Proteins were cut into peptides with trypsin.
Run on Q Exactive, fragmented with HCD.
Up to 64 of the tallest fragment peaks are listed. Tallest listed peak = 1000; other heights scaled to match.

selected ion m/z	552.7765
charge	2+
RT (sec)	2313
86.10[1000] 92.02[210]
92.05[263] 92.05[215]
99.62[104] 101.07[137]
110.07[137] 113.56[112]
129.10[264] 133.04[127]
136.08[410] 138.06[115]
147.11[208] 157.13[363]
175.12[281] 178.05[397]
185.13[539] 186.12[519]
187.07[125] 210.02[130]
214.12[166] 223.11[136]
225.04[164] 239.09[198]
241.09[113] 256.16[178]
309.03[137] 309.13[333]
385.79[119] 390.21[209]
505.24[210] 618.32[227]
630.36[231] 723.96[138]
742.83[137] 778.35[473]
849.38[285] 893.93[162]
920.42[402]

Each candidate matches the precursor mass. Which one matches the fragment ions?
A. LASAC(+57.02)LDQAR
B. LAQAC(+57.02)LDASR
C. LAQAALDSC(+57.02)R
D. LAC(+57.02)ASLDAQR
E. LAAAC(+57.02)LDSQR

The answer is E.

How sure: high, 99%
Ion assignments: 175.12 = y1 +R; 390.21 = y3 +SQ; 505.24 = y4 +D; 618.32 = y5 +L; 778.35 = y6 +C(+57.02); 849.38 = y7 +A; 920.42 = y8 +A; 185.13 = b2 +LA; 256.16 = b3 +A; 157.13 = a2; 214.12 = int(AAA); 86.10 = Imm-L/I; 101.07 = Imm-Q; 133.04 = Imm-C(cam)